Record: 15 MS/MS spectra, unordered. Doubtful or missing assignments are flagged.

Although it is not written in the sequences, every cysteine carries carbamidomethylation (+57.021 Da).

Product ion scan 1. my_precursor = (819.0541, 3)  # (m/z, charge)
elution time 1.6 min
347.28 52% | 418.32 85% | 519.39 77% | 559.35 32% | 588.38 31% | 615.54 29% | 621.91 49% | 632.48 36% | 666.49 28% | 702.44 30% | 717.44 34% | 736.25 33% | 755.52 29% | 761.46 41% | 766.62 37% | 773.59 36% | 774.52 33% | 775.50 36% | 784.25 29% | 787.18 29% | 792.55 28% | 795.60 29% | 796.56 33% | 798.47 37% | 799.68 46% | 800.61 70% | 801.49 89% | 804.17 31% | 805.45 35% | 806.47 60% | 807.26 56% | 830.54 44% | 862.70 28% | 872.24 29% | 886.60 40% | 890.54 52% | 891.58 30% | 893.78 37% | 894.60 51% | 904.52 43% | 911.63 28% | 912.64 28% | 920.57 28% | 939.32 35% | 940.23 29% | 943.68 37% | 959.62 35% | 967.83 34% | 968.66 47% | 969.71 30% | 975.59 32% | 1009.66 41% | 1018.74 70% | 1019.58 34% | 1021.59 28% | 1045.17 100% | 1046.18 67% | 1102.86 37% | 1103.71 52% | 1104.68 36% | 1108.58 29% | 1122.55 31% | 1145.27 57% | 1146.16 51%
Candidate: TEQQASSLEETAASMEELTATVK isolated at M+1
Confidence in the match: moderate
Could also be: TEEQASALEQTAASM(ox)EELTATVK isolated at M+1 [very low]; TEEQAASLEETAASM(ox)EELTATVK [very low]
The fragments do not clearly separate these candidates.
What each peak is (top candidate): 347.28 y3, 418.32 y4, 519.39 y5, 632.48 y6, 761.46 y7, 890.54 y8, 1021.59 y9, 1108.58 y10, 805.45 y15 2+, 717.44 b14 2+, 968.66 b18 2+, 891.58 y8 13C

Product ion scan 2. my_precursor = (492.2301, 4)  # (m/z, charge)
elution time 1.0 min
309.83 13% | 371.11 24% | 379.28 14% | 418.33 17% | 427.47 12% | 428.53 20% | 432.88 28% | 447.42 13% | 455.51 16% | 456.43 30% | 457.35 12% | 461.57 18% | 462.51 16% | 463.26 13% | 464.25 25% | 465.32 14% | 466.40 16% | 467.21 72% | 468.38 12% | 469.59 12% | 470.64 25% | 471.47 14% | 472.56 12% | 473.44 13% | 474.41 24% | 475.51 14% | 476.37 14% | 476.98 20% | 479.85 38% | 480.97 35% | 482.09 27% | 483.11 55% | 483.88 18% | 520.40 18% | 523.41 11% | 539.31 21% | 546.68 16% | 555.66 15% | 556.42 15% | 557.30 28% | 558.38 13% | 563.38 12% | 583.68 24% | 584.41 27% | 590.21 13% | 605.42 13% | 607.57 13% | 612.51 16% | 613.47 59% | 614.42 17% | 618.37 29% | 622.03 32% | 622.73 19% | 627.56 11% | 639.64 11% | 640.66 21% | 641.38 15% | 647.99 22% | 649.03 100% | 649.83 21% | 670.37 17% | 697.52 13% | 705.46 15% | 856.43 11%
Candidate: none found

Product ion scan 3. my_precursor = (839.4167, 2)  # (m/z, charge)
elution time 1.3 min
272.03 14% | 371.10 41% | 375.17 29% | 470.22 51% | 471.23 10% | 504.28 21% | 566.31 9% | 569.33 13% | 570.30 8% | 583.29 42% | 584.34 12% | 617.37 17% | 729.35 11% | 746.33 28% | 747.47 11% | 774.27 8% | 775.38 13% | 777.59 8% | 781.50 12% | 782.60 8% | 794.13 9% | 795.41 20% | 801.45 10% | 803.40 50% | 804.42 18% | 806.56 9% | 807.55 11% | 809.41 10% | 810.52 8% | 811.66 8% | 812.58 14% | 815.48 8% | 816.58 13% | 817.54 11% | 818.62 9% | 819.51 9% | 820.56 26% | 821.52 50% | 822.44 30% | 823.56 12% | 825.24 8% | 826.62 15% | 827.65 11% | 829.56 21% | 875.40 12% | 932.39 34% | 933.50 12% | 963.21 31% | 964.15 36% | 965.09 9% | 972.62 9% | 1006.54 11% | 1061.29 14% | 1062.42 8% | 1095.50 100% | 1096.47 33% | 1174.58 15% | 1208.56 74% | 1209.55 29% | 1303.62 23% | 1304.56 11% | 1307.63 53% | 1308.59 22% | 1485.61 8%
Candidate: (ac)-DNVVIYEGELESLR
Confidence in the match: high
Could also be: none
What each peak is: 375.17 y3, 504.28 y4, 617.37 y5, 803.40 y7, 932.39 y8, 1095.50 y9, 1208.56 y10, 1307.63 y11, 272.03 b2, 371.10 b3, 470.22 b4, 583.29 b5, 875.40 b7, 1174.58 b10, 1303.62 b11, 566.31 b5-NH3, 1485.61 b13-H2O, 729.35 b6-NH3 or y6-NH3, 746.33 y6 or b6, 471.23 b4 13C, 584.34 b5 13C, 804.42 y7 13C, 933.50 y8 13C, 1096.47 y9 13C, 1209.55 y10 13C, 1304.56 b11 13C, 1308.59 y11 13C

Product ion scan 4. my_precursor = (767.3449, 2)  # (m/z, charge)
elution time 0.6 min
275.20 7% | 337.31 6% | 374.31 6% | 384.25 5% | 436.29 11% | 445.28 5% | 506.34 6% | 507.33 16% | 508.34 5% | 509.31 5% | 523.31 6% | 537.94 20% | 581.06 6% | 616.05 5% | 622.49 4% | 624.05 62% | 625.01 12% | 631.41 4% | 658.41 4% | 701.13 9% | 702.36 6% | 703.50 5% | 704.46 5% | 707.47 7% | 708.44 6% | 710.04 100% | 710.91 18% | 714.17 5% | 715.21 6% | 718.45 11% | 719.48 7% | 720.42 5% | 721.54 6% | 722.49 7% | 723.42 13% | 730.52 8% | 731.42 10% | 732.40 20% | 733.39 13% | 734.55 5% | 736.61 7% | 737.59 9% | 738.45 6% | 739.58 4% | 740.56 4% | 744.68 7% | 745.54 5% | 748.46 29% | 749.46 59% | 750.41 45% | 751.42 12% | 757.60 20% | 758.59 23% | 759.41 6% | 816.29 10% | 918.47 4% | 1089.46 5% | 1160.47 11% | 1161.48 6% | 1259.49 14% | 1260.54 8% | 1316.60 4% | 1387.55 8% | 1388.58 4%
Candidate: DGN(deam)GDRAESWAVGAK
Confidence in the match: high
Could also be: none
What each peak is: 275.20 y3, 374.31 y4, 445.28 y5, 631.41 y6, 718.45 y7, 918.47 y9, 537.94 y10 2+, 624.05 y12 2+, 710.04 y14 2+, 816.29 b8, 1089.46 b10, 1160.47 b11, 1259.49 b12, 1316.60 b13, 1387.55 b14, 758.59 parent-H2O 2+, 719.48 y7 13C, 1161.48 b11 13C, 1260.54 b12 13C, 1388.58 b14 13C

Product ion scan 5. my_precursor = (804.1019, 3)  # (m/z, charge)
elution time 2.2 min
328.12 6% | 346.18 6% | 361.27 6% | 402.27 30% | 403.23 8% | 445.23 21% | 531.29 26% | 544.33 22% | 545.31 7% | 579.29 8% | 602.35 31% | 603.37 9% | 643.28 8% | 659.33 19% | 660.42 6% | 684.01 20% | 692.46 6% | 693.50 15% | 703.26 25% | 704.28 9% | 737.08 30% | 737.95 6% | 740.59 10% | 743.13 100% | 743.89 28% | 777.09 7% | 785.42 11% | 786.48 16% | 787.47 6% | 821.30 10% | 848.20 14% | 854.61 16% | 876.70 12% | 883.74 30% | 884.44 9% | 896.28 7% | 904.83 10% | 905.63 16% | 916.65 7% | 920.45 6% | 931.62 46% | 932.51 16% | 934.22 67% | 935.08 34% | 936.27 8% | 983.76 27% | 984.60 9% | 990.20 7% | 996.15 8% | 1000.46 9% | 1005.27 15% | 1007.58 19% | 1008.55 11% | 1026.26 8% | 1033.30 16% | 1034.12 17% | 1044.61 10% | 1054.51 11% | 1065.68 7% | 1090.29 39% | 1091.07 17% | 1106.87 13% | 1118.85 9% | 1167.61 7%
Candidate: (+26)-ATFVVDPQGIIQAIEVTAEGIGR
Confidence in the match: high
Could also be: none
What each peak is: 402.27 y4, 531.29 y5, 602.35 y6, 703.26 y7, 1044.61 y10, 876.70 y17 2+, 934.22 y18 2+, 983.76 y19 2+, 1033.30 y20 2+, 1106.87 y21 2+, 346.18 b3, 445.23 b4, 544.33 b5, 659.33 b6, 884.44 b8, 1054.51 b10, 1167.61 b11, 684.01 b13 2+, 740.59 b14 2+, 854.61 b16 2+, 1005.27 b19 2+, 1090.29 b21 2+, 1118.85 b22 2+, 785.42 y8-NH3, 996.15 b19-H2O 2+, 931.62 y9 or b18-H2O 2+, 403.23 y4 13C, 545.31 b5 13C, 603.37 y6 13C, 660.42 b6 13C, 704.28 y7 13C

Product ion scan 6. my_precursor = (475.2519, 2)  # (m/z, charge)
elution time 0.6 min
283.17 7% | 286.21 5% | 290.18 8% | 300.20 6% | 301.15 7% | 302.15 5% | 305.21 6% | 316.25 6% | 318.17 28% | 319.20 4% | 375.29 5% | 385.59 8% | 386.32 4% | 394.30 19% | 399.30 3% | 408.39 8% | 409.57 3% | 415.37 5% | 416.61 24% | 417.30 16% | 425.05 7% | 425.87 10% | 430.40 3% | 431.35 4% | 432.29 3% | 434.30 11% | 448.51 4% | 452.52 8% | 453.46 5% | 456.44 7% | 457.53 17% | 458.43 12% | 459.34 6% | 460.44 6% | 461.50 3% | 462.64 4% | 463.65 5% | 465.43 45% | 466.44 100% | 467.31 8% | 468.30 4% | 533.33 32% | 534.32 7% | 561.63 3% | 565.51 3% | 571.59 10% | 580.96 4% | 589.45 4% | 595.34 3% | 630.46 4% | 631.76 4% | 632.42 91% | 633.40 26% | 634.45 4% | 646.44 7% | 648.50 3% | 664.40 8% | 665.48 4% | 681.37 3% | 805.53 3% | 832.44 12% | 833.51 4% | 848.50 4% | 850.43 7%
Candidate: VW(diox)VVEGTK
Confidence in the match: high
Could also be: none
What each peak is: 305.21 y3, 434.30 y4, 533.33 y5, 632.42 y6, 850.43 y7, 425.87 y7 2+, 318.17 b2, 417.30 b3, 832.44 y7-H2O, 300.20 b2-H2O, 399.30 b3-H2O, 290.18 a2, 466.44 parent-H2O 2+, 534.32 y5 13C, 633.40 y6 13C

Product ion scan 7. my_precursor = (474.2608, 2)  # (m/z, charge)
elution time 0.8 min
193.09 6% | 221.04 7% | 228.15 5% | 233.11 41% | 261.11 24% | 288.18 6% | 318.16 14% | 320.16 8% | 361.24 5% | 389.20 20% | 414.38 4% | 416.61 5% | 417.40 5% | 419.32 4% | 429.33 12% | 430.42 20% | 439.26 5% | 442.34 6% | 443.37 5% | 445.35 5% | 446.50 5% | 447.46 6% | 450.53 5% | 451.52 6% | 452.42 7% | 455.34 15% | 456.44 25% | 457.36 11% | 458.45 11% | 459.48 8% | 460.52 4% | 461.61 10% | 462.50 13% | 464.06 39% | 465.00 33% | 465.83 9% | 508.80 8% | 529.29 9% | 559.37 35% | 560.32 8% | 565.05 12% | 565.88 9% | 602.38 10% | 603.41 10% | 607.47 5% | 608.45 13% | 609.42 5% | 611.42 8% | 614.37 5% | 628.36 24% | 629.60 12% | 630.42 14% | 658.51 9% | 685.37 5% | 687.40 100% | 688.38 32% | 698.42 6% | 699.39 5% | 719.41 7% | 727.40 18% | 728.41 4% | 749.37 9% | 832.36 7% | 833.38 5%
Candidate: (+26)-SFGAPTITK
Confidence in the match: moderate
Could also be: none
What each peak is: 361.24 y3, 559.37 y5, 630.42 y6, 687.40 y7, 261.11 b2, 318.16 b3, 389.20 b4, 445.35 y4-NH3, 233.11 a2, 560.32 y5 13C, 688.38 y7 13C

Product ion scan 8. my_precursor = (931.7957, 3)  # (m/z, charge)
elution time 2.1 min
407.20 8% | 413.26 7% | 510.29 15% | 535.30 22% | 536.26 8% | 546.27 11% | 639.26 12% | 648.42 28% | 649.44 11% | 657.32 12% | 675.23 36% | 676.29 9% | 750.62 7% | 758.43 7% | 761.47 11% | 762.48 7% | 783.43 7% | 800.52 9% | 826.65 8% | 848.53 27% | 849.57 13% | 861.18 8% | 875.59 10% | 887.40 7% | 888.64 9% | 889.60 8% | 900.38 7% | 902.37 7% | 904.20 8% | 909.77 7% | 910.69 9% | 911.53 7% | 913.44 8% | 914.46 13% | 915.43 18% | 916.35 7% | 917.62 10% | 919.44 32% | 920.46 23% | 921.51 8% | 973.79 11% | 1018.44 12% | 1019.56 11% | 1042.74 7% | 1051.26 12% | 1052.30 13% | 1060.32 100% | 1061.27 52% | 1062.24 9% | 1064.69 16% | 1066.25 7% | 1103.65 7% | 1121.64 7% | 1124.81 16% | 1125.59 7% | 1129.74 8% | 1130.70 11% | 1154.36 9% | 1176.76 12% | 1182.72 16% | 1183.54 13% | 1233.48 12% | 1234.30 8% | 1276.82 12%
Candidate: (ac)-EASTDEPGVNDLFTVGTVASILQM(ox)LK
Confidence in the match: very low
Could also be: none
What each peak is: 407.20 y3, 535.30 y4, 648.42 y5, 761.47 y6, 848.53 y7, 919.44 y8, 1176.76 y11, 1060.32 y20 2+, 1124.81 y21 2+, 546.27 b5, 675.23 b6, 888.64 b17 2+, 1051.26 y20-H2O 2+, 413.26 b4-H2O, 657.32 b6-H2O, 800.52 b15-H2O 2+, 1064.69 b21-H2O 2+, 900.38 a9, 536.26 y4 13C, 649.44 y5 13C, 676.29 b6 13C, 849.57 y7 13C, 920.46 y8 13C

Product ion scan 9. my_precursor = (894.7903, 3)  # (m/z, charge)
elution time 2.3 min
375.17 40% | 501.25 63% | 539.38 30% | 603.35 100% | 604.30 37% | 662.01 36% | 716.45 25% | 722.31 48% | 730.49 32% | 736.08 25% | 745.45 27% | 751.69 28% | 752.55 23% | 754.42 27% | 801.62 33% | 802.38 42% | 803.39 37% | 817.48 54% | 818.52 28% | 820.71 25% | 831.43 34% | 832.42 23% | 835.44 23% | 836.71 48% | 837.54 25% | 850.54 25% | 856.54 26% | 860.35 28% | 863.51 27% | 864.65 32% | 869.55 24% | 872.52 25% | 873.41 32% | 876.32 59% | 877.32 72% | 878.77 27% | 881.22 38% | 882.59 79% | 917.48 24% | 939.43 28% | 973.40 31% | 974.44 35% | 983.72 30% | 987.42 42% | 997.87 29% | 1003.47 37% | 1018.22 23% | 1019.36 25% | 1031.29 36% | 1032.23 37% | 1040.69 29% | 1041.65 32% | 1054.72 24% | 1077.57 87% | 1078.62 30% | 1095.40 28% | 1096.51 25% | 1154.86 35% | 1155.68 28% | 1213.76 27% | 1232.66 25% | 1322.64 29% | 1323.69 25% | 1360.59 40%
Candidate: unassigned

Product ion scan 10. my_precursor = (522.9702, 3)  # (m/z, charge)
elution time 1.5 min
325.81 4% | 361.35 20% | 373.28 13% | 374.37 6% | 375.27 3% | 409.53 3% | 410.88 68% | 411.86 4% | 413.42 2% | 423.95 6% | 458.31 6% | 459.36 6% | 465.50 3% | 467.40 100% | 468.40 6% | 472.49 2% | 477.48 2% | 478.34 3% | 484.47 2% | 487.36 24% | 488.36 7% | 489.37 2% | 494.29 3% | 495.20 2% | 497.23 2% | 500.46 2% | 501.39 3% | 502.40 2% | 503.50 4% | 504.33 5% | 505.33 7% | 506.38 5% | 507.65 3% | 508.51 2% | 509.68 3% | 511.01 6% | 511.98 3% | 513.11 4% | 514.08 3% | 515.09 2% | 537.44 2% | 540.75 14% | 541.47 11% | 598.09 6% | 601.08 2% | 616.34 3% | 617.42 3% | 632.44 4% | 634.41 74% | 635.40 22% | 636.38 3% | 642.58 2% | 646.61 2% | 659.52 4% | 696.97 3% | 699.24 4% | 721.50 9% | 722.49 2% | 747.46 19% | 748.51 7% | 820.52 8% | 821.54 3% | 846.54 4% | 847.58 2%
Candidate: (+26)-IAAPASLAVLFNPTR
Confidence in the match: low
Could also be: none
What each peak is: 373.28 y3, 487.36 y4, 634.41 y5, 747.46 y6, 846.54 y7, 537.44 b6, 721.50 b8, 820.52 b9, 410.88 b9 2+, 467.40 b10 2+, 540.75 b11 2+, 616.34 y5-H2O, 361.35 b8 2+ or b4-H2O, 488.36 y4 13C, 635.40 y5 13C, 722.49 b8 13C, 748.51 y6 13C, 821.54 b9 13C, 847.58 y7 13C

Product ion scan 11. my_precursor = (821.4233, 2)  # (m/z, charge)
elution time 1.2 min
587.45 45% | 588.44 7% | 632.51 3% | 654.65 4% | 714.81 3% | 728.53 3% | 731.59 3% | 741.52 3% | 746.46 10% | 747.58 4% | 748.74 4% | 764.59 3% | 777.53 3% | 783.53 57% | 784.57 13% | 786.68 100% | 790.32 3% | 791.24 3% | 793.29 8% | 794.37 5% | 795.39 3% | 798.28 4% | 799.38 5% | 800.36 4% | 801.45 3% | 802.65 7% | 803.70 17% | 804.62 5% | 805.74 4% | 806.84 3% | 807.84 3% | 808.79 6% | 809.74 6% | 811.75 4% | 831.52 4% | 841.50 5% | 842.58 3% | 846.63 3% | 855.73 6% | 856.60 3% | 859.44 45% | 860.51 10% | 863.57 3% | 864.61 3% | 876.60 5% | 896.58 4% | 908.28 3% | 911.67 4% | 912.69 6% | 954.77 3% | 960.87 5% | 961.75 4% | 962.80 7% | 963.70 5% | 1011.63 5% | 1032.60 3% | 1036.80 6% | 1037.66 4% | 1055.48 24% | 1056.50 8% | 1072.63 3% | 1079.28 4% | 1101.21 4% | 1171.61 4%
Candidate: (ac)-LLTTCDIPVPTDVR
Confidence in the match: low
Could also be: none
What each peak is: 587.45 y5, 783.53 y7, 896.58 y8, 1011.63 y9, 1171.61 y10, 746.46 b6, 859.44 b7, 1055.48 b9, 841.50 b7-H2O, 588.44 y5 13C, 747.58 b6 13C, 784.57 y7 13C, 842.58 b7-H2O 13C, 860.51 b7 13C, 1056.50 b9 13C

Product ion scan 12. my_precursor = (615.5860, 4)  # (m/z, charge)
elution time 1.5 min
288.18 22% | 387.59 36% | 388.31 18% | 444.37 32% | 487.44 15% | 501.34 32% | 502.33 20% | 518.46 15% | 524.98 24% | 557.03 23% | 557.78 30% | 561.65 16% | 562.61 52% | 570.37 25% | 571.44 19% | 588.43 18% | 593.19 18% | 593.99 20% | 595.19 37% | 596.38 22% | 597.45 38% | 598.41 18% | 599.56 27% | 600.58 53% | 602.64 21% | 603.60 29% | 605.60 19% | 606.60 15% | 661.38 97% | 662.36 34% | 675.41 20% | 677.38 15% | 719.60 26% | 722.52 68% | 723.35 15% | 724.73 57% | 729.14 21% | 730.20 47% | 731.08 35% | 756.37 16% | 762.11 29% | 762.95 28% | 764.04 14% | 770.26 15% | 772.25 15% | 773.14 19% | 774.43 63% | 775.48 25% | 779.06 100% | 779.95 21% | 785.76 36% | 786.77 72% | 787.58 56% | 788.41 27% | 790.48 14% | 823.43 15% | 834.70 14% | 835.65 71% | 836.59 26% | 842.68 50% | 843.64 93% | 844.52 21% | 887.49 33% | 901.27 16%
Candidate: none found

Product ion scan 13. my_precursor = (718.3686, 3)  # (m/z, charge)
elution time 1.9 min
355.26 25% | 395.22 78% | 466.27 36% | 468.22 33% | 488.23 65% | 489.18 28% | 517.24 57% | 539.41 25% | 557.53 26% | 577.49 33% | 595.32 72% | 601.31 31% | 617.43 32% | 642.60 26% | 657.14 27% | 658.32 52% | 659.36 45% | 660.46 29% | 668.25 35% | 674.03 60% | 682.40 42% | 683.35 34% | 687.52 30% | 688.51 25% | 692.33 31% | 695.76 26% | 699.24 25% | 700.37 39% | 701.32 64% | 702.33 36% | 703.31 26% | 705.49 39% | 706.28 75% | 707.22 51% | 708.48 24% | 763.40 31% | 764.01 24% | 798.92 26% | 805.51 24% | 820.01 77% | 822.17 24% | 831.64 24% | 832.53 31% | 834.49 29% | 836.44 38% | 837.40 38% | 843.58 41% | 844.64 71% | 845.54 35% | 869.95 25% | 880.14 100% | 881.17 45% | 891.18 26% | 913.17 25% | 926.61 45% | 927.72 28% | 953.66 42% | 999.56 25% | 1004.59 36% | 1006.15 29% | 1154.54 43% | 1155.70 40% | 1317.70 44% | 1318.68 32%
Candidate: LGLALAE(me)DEIDYLQEAFTK
Confidence in the match: low
Could also be: LGLALAEDE(me)IDYLQEAFTK [very low]; LGLALAED(me)EIDYLQEAFTK [very low]
The fragments leave the site open.
What each peak is (top candidate): 395.22 y3, 466.27 y4, 595.32 y5, 836.44 y7, 999.56 y8, 843.58 y14 2+, 355.26 b4, 468.22 b5, 539.41 b6, 682.40 b7, 1154.54 b11, 1317.70 b12, 844.64 b15 2+, 880.14 b16 2+, 953.66 b17 2+, 798.92 y13-H2O 2+, 834.49 y14-H2O 2+, 1155.70 b11 13C, 1318.68 b12 13C

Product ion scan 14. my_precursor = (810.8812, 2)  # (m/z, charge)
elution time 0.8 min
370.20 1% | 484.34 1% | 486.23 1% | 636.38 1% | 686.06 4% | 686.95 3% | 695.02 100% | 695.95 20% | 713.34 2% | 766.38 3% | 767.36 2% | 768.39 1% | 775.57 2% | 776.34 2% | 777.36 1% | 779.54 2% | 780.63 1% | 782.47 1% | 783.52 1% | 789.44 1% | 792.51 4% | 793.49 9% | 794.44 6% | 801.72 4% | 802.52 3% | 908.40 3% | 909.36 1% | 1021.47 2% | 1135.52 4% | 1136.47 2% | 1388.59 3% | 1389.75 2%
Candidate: TMPGVNLTGNSTSGQ(deam)R
Confidence in the match: moderate
Could also be: TMPGVNLTGN(deam)STSGQR [very low]
The fragments leave the site open.
What each peak is (top candidate): 908.40 y9, 1135.52 y11, 1388.59 y14, 695.02 y14 2+, 486.23 b5, 713.34 b7, 686.06 y14-H2O 2+, 801.72 parent-H2O 2+, 909.36 y9 13C, 1136.47 y11 13C, 1389.75 y14 13C

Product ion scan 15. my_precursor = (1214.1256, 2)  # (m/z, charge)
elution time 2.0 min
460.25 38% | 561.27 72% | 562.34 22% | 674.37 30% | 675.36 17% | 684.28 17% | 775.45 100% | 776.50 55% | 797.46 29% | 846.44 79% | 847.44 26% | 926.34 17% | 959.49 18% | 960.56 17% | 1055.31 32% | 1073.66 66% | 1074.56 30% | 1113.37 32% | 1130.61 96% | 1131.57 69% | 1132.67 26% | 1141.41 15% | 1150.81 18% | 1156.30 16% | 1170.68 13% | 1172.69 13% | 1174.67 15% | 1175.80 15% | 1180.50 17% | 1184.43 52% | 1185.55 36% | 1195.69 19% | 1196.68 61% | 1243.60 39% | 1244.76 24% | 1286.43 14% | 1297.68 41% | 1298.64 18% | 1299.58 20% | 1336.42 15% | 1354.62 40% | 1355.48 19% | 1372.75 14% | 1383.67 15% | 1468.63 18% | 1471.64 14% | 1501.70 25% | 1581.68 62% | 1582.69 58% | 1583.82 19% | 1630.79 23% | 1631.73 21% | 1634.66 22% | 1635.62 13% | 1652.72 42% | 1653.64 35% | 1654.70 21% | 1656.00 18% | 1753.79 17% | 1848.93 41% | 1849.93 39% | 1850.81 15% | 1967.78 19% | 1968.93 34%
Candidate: (ac)-ANEVDLLEEELGNLATLTDVVK
Confidence in the match: high
Could also be: none
What each peak is: 460.25 y4, 561.27 y5, 674.37 y6, 775.45 y7, 846.44 y8, 959.49 y9, 1073.66 y10, 1130.61 y11, 1243.60 y12, 1372.75 y13, 1501.70 y14, 1630.79 y15, 684.28 b6, 797.46 b7, 926.34 b8, 1055.31 b9, 1184.43 b10, 1297.68 b11, 1354.62 b12, 1468.63 b13, 1581.68 b14, 1652.72 b15, 1753.79 b16, 1634.66 b15-H2O, 1848.93 b17-H2O, 562.34 y5 13C, 675.36 y6 13C, 776.50 y7 13C, 847.44 y8 13C, 1074.56 y10 13C, 1131.57 y11 13C, 1185.55 b10 13C, 1244.76 y12 13C, 1298.64 b11 13C, 1355.48 b12 13C, 1582.69 b14 13C, 1631.73 y15 13C, 1635.62 b15-H2O 13C, 1653.64 b15 13C, 1849.93 b17-H2O 13C

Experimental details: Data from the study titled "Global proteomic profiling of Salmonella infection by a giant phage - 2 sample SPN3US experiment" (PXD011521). The digest was prepared with trypsin. The instrument in this experiment was LTQ Orbitrap Velos. Fragment tolerance: 0.5 m/z.